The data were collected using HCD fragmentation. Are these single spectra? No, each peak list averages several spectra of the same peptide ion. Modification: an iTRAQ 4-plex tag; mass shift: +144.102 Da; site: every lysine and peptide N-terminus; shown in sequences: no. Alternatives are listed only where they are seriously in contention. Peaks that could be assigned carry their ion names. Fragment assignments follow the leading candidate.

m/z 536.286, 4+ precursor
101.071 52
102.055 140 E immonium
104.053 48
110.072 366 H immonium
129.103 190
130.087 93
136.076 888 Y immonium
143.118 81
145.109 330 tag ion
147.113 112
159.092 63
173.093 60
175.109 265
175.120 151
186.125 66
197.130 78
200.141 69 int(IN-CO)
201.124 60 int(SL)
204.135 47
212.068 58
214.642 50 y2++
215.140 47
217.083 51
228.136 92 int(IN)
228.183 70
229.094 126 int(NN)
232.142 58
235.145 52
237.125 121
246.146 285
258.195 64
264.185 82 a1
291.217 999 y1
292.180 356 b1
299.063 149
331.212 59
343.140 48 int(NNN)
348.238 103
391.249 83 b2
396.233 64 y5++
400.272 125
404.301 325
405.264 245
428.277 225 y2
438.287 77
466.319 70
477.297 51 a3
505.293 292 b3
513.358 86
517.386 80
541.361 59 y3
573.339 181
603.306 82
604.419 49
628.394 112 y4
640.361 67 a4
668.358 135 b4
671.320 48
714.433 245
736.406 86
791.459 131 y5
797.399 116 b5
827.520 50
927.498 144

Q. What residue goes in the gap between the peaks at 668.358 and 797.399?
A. The gap comes to 129.041. The residue that fits is glutamate (E), residue mass 129.043.

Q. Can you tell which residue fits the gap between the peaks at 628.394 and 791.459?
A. A difference of 163.065 is observed; it matches tyrosine (Y), residue mass 163.063.

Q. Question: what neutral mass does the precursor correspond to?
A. (m/z − 1.00728) × 4 = 2141.115 Da.

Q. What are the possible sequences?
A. FVNYEINNNVYSLHK
Conf.: almost certain
Alternatives: nothing close

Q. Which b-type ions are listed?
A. b1, b2, b3, b4 and b5.

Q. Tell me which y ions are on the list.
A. y1, y2, y3, y4 and y5.